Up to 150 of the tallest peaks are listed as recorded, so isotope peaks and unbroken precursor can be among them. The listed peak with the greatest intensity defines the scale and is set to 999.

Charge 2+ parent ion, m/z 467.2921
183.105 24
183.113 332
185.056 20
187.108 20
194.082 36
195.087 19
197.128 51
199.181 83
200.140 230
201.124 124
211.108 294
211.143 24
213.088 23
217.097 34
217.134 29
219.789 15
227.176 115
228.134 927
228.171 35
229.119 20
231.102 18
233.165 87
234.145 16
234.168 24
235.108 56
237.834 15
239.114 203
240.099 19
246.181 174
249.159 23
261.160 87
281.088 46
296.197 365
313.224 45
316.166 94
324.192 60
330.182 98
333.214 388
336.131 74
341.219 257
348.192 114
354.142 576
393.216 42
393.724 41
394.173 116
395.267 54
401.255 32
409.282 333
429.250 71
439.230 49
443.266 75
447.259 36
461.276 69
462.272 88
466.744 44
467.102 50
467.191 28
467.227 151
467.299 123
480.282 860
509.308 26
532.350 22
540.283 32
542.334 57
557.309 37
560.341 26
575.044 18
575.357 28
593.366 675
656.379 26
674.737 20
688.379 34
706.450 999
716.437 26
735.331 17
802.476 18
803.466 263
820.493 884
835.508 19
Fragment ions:
246.181 y2+
333.214 y3+
480.282 y4+
593.366 y5+
706.450 y6+
820.493 y7+
228.134 b2+
341.219 b3+
228.171 y2-H2O+
462.272 y4-H2O+
575.357 y5-H2O+
802.476 y7-H2O+
803.466 y7-NH3+
211.108 b2-NH3+
324.192 b3-NH3+
200.140 a2+
313.224 a3+
467.299 p++
187.108 int SV
199.181 int LL-CO
217.097 int FS-H2O
227.176 int LL
233.165 int LF-CO
235.108 int FS
261.160 int LF
330.182 int LFS-H2O
348.192 int LFS
447.259 int LFSV
461.276 int LLFS
234.168 int LF-CO isotope
Best hit: LNLLFSVK, very strong, 99%
Modified residues: none; Formula: C45H76N10O11; Precursor mass error: +0.2 ppm; From protein: Golgi SNAP receptor complex member 1 (GOS1, P38736); Protein positions: 110-117; Species: Saccharomyces cerevisiae; Neutral mass: 932.570 Da

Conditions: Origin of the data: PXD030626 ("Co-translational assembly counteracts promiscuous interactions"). organism=Saccharomyces cerevisiae. The sample: material: affinity pull-down eluate. Enzyme: trypsin. Acquisition instrument: Orbitrap Fusion Lumos. Processing: isotope clusters collapsed and converted to charge 1; other peaks left as measured.